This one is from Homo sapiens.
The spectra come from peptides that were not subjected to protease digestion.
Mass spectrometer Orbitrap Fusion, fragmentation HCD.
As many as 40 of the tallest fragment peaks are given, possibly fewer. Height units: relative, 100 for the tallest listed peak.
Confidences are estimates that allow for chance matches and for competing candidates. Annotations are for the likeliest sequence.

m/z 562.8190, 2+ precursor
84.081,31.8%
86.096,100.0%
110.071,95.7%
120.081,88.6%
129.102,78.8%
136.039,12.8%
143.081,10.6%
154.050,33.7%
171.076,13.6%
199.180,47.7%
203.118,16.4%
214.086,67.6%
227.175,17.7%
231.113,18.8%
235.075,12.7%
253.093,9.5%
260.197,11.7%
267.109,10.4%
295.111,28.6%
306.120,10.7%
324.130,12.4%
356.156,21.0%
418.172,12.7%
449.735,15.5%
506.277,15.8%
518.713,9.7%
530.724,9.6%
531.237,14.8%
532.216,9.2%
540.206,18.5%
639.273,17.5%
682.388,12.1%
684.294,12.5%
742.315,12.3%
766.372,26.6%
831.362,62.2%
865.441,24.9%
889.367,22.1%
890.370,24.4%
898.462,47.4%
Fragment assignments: 260.197 is y2, 682.388 is y6, 898.462 is y8, 449.735 is y8++, 506.277 is y9++, 227.175 is b2, 766.372 is b7, 865.441 is b8, 199.180 is a2, 306.120 is int EHG-H2O, 324.130 is int EHG, 84.081 is immonium K-NH3, 86.096 is immonium L/I, 110.071 is immonium H
Ranking:
1. LLSEHGEVKL, probability 0.99
Mods: none
Explained intensity: 42%
Bonds covered: 5 of 9
Taxon: Homo sapiens
Neutral mass: 1123.623 Da